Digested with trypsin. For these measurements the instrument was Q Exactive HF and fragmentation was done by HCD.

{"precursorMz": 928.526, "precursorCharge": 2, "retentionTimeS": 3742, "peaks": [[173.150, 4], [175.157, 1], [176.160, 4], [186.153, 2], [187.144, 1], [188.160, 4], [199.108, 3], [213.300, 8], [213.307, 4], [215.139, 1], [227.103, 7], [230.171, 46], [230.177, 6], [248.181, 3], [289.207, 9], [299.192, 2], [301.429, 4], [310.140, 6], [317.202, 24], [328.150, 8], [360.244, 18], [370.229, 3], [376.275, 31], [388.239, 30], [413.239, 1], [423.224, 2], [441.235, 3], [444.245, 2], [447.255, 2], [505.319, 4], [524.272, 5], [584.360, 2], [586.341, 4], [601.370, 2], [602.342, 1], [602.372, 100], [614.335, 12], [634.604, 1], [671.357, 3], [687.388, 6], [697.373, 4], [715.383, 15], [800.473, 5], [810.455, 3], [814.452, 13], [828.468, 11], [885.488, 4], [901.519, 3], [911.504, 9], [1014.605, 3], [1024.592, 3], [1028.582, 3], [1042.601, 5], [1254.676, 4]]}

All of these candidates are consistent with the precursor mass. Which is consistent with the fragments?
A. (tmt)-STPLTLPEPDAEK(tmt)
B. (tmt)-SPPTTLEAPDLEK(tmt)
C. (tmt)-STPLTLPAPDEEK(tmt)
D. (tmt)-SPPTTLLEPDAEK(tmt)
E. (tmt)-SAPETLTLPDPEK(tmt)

Selected: E, (tmt)-SAPETLTLPDPEK(tmt). Number of matched b and y ions: 3 for A, 4 for B, 3 for C, 3 for D and 12 for E.

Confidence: firm, 99%
Marked peaks: 187.144 = TL-CO internal, 199.108 = PE-CO internal, 215.139 = TL internal, 227.103 = PE internal, 230.171 = intact tag, 289.207 = a1, 310.140 = PDP internal, 317.202 = b1, 328.150 = PET internal, 360.244 = a2, 370.229 = b2-H2O, 376.275 = y1, 388.239 = b2, 423.224 = LPDP internal, 441.235 = PETL internal, 505.319 = y2, 584.360 = y3-H2O, 586.341 = a4, 602.372 = y3, 614.335 = b4, 687.388 = a5, 697.373 = b5-H2O, 715.383 = b5, 800.473 = a6, 810.455 = b6-H2O, 814.452 = y5, 828.468 = b6, 911.504 = b7-H2O, 1014.605 = a8, 1024.592 = b8-H2O, 1028.582 = y7, 1042.601 = b8, 1254.676 = b10